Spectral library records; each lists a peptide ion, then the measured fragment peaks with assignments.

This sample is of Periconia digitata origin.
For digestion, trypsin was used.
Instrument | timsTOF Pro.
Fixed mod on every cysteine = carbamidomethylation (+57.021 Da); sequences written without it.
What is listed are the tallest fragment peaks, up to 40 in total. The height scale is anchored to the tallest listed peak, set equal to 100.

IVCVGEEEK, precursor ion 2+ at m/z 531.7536
• 282.180; 1
• 359.165; 1
• 373.184; 2 b3
• 405.192; 1 y3
• 427.211; 2
• 466.243; 3
• 475.221; 1 y8 2+
• 482.281; 1
• 516.227; 2 y4-H2O
• 523.784; 2
• 534.227; 1
• 537.284; 6
• 556.238; 2
• 575.209; 2
• 591.258; 34 y5
• 652.309; 10
• 674.268; 1
• 690.324; 27 y6
• 704.246; 2
• 722.253; 1
• 759.333; 1
• 765.393; 12
• 832.345; 3 y7-H2O
• 833.338; 9 y7-NH3
• 833.444; 1
• 850.356; 100 y7
• 864.460; 7
• 891.308; 2
• 949.422; 33 y8
• 965.512; 3
• 1062.513; 1
Confidence in the match: 99%

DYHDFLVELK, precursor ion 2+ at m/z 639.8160
• 251.102; 1 a2
• 398.142; 1 b3-H2O
• 416.152; 5 b3
• 417.161; 1
• 426.145; 2
• 444.158; 1
• 504.286; 1
• 513.214; 2
• 532.182; 2
• 564.781; 1
• 569.278; 1
• 601.393; 2 y5
• 614.281; 1
• 622.307; 1
• 650.265; 1
• 671.215; 1
• 676.303; 1
• 678.250; 7 b5
• 679.244; 2
• 717.377; 1
• 748.460; 4 y6
• 764.334; 2
• 791.337; 10 b6
• 854.438; 1
• 863.477; 20 y7
• 873.483; 2
• 890.410; 2 b7
• 891.401; 2
• 967.483; 2
• 1000.531; 27 y8
• 1019.455; 10 b8
• 1020.445; 3
• 1130.530; 2
• 1133.537; 1
• 1150.580; 1
• 1163.617; 11 y9
• 1173.572; 6
• 1260.612; 15
• 1278.627; 100
• 1278.971; 2
Confidence in the match: 99%

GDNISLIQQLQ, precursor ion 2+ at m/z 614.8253
• 355.163; 23
• 370.202; 81
• 372.178; 35
• 400.178; 54 b4
• 453.181; 28
• 469.196; 35 b5-H2O
• 483.287; 78 int. LIQQ
• 487.209; 24 b5
• 495.341; 23
• 499.247; 31 y4-NH3
• 516.273; 100 y4
• 537.267; 37
• 554.299; 48
• 565.269; 32
• 570.324; 54
• 572.308; 40
• 582.288; 92 b6-H2O
• 596.377; 25
• 600.299; 27 b6
• 629.357; 93 y5
• 638.356; 26
• 649.310; 33
• 655.409; 32
• 665.360; 55
• 678.338; 27
• 683.406; 43
• 685.384; 39 a7
• 695.367; 57 b7-H2O
• 707.324; 35
• 713.374; 70 b7
• 725.416; 28 y6-NH3
• 790.433; 31
• 812.421; 28
• 829.474; 42 y7
• 841.436; 51 b8
• 917.458; 27
• 947.471; 40
• 969.473; 43
• 1065.568; 33 b10-NH3
• 1082.593; 69 b10
Confidence in the match: 99%

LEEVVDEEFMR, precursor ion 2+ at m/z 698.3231
• 215.136; 2 a2
• 243.130; 5 b2
• 358.158; 3 int. EEV
• 372.173; 26 b3
• 443.240; 9
• 453.223; 7 y3
• 457.224; 3 int. EEVV
• 463.704; 2
• 471.239; 21 b4
• 525.287; 2
• 542.308; 3
• 554.243; 2
• 570.307; 10 b5
• 575.278; 2
• 577.760; 2
• 582.266; 11 y4
• 645.355; 2
• 685.337; 4 b6
• 688.863; 2
• 711.308; 26 y5
• 715.322; 2
• 745.424; 2
• 801.441; 4
• 802.441; 9
• 808.316; 3 y6-H2O
• 826.335; 73 y6
• 901.509; 6
• 908.399; 2
• 925.402; 100 y7
• 927.405; 2
• 938.459; 2
• 1001.563; 2
• 1002.552; 6
• 1024.471; 37 y8
• 1072.600; 4
• 1135.496; 4 y9-H2O
• 1153.514; 49 y9
• 1282.554; 10 y10
• 1377.657; 10
• 1395.634; 35 precursor
Confidence in the match: 99%

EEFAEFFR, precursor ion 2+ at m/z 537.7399
• 231.094; 3 a2
• 249.118; 2
• 305.146; 2
• 313.123; 1
• 322.188; 1 y2
• 348.154; 4 int. EFA
• 388.145; 12 b3-H2O
• 406.160; 7 b3
• 408.711; 1 y6 2+
• 413.177; 2
• 425.256; 2
• 435.194; 2
• 450.182; 2
• 452.225; 2 y3-NH3
• 459.180; 5 b4-H2O
• 464.676; 2
• 469.254; 23 y3
• 483.787; 2
• 522.729; 2
• 528.730; 1 precursor-H2O 2+
• 556.273; 1
• 580.270; 4
• 598.293; 60 y4
• 625.325; 1
• 651.321; 8 y5-H2O
• 652.306; 3 y5-NH3
• 669.330; 81 y5
• 719.282; 3
• 741.317; 3
• 771.306; 2
• 776.449; 1
• 782.386; 2
• 799.370; 2 y6-NH3
• 816.398; 100 y6
• 860.443; 4
• 927.432; 3 y7-H2O
• 945.440; 9 y7
• 1074.464; 3
• 1183.498; 1
• 1633.792; 8
Confidence in the match: 99%